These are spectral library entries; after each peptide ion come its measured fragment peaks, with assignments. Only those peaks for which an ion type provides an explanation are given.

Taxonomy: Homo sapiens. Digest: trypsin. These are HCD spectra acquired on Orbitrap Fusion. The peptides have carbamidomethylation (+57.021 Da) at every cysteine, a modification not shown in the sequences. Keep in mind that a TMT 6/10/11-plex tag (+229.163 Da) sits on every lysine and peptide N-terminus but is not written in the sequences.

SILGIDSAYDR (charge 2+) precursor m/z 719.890
136.075	20	immonium Y
158.092	8	y1-NH3
175.118	53	y1
230.170	100	whole tag
273.118	5	y2-NH3
289.206	5	a1
317.201	15	b1
402.290	7	a2
430.288	15	b2
436.179	5	y3-NH3
543.365	8	b3
600.391	19	b4
611.276	25	y5
709.278	7	y6-NH3
710.886	4	precursor-H2O++
713.480	7	b5
726.303	3	y6
828.505	11	b6
896.397	7	y8
915.518	5	b7
986.561	4	b8
1009.496	9	y9
1122.578	5	y10
Reliability: almost certain